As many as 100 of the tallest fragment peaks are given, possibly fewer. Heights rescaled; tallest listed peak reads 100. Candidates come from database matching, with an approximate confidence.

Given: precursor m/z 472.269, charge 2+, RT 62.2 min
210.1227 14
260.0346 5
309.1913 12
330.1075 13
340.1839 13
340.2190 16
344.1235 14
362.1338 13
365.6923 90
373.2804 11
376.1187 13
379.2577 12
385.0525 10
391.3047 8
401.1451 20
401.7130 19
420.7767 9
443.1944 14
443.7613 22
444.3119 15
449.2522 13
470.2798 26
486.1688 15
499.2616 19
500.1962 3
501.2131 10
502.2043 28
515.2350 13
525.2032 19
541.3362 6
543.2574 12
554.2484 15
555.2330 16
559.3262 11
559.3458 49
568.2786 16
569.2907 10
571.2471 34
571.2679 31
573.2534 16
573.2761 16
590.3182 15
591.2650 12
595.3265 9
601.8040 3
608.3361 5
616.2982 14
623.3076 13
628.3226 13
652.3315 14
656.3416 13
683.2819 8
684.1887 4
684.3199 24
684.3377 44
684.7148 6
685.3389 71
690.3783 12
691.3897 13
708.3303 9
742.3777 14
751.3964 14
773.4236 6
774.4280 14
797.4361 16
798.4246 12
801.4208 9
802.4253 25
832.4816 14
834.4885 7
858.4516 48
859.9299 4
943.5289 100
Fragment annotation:
* 943.53 = p
* 559.35 = y5
* 684.34 = b7
* 571.25 = b6
* 443.76 = y8(2+)
* 797.44 = b8
* 444.31 = y4
* 656.34 = a7
* 690.38 = y6
* 543.26 = a6
* 373.28 = y3
* 541.34 = y5-H2O
* 773.42 = y7
First choice: GLT[-18.0106]MDALIK
Match probability: 85%
Lower-ranked matches: another sequence or form [15%]
Intensity explained: 26%; Cleavages seen: 8 of 8; Neutral mass: 942.523 Da

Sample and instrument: Taxon: Flavobacterium johnsoniae. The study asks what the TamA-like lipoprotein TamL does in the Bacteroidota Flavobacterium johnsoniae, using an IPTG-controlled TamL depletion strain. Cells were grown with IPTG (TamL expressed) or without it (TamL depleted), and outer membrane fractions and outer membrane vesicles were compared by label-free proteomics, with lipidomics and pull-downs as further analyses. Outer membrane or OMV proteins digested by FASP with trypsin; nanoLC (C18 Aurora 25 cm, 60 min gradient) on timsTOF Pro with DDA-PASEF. Conditions of this sample: medium: CYE medium. Enzyme used for proteolysis: trypsin. What were the spectra measured on? timsTOF Pro.